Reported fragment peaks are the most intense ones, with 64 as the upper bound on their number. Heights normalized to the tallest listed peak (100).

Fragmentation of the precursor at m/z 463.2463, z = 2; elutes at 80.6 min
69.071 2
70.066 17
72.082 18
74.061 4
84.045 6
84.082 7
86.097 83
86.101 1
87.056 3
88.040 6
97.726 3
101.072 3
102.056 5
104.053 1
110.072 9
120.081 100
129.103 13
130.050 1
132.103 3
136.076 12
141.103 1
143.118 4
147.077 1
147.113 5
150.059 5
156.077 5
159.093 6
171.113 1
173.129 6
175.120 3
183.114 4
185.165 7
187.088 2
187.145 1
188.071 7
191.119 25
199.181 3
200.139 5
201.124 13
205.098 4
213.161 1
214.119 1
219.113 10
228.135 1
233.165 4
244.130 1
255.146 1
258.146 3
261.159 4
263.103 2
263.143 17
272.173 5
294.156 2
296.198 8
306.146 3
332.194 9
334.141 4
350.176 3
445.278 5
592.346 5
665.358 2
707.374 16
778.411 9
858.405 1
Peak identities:
ion	m/z
y1 +K	147.11
y3 +GQ	332.19
y4 +L	445.28
y5 +F	592.35
y6 +D	707.37
y7 +A	778.41
b2 +FA	219.11
b3 +D	334.14
y1-H2O	129.10
y2-NH3	258.15
a2	191.12
a3	306.15
internal-LG-CO	143.12
internal-LG	171.11
internal-FL-CO	233.17
internal-FL	261.16
internal-DF	263.10
imm. Q-NH3	84.05
imm. K-NH3	84.08
imm. L/I	86.10
imm. D	88.04
imm. Q	101.07
imm. F	120.08
First choice: FADFLGQK
Reliability: very high
Modified residues: none
Monoisotopic mass: 924.4705 Da
Bonds covered: 6 of 7
Protein: glutathione transferase (NEMVEDRAFT_v1g184426, A7S183)
Residues: 137-144
Neutral mass: 924.478 Da
Residues whose order the peaks leave open: G6-Q7

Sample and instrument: The specimen is from Nematostella vectensis. Sample conditions: material: whole polyps (3 females pooled); strain: North Carolina population; treatment: control (20 °C, normal conditions). Digested with trypsin. Fragmentation was carried out by HCD, with Q Exactive as the instrument.